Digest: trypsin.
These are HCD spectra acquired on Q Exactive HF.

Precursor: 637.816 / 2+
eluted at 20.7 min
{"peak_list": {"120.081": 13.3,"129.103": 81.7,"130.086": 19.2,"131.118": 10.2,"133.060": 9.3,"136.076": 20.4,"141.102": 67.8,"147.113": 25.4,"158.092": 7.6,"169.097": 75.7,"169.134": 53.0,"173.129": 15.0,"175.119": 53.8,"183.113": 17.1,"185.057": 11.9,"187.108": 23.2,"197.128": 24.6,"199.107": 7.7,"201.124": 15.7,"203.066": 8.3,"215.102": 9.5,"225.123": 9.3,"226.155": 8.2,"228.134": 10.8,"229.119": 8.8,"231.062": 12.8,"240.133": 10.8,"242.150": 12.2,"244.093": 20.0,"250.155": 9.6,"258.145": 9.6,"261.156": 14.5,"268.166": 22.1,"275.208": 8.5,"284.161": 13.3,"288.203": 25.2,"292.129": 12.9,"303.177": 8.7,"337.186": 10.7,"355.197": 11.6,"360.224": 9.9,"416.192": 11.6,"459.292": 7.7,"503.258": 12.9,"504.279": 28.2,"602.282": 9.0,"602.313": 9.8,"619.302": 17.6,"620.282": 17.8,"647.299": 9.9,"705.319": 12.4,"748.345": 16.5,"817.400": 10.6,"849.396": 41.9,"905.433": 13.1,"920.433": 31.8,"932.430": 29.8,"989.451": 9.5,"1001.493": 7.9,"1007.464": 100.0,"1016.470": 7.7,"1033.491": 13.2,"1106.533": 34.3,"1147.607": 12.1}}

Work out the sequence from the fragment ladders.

Given a precursor m/z of 637.816 and a charge of 2+, the neutral mass equals 1273.617 Da.

y fragments, read from the C-terminus, starting with one water and one proton (19.018):
y1 175.119: +156.101 = R
y2 288.203: +113.084 = L/I
y4 504.279: +216.076 = possibly C + L/I, or D + T, or E + S
y5 619.302: +115.023 = D
y6 748.345: +129.043 = E
y7 849.396: +101.051 = T
y8 920.433: +71.037 = A
y9 1007.464: +87.031 = S
y10 1106.533: +99.069 = V
MH+ minus the last y ion: 168.09 = possibly A + P

b series (read from the N-terminus; start 1.007, a proton):
b2 169.097: +168.090 = possibly A + P
b3 268.166: +99.069 = V
b4 355.197: +87.031 = S

Together the steps give <168.090>VSATED<216.076>LR, with each open stretch written as its mass. Each L may be isoleucine.

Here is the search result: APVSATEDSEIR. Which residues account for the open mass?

168.090: AP, 168.090 by calculation
216.076: SE, 216.075 by calculation
Calculated mass 1273.615 Da; observed 1273.617 Da.

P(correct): 0.99
Explained peaks: 175.119: y1, 288.203: y2, 504.279: y4, 619.302: y5, 748.345: y6, 849.396: y7, 920.433: y8, 1007.464: y9, 1106.533: y10, 169.097: b2, 268.166: b3, 355.197: b4, 158.092: y1-NH3, 602.282: y5-NH3, 416.192: y7-H2O²⁺, 989.451: y9-H2O, 250.155: b3-H2O, 337.186: b4-H2O, 141.102: a2, 169.134: internal PV-CO, 185.057: internal DS-H2O, 187.108: internal VS, 197.128: internal PV, 203.066: internal DS, 240.133: internal VSA-H2O, 258.145: internal VSA, 284.161: internal PVS